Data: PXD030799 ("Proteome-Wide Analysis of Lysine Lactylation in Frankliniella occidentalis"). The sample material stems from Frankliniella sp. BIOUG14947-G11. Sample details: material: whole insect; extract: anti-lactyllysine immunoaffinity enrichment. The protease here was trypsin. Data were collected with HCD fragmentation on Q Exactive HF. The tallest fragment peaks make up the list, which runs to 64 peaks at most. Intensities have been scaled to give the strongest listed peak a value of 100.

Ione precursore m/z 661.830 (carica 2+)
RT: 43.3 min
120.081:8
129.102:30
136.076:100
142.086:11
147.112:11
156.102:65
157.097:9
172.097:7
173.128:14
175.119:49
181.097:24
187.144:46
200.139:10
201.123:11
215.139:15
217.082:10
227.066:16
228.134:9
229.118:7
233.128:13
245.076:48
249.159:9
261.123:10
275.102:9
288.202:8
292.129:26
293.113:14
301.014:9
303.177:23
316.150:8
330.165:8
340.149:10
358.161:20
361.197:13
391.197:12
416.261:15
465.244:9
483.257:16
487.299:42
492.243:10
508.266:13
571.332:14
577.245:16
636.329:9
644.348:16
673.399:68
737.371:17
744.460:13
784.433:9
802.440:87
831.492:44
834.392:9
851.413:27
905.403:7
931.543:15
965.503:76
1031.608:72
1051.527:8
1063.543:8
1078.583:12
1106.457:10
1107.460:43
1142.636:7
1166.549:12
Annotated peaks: 175.119 -> y1+ +R; 361.197 -> y2+ +W; 508.266 -> y3+ +F; 636.329 -> y4+ +Q; 737.371 -> y5+ +T; 851.413 -> y6+ +N; 1051.527 -> y7+ +K[Lactyl]; 1166.549 -> y8+ +D; 157.097 -> b2+ +GV; 834.392 -> y6-NH3+; 129.102 -> a2+; 120.081 -> imm F
Proposed sequence: GVDK[Lactyl]NTQFWR, probability 40%
Precursor neutral mass: 1321.645 Da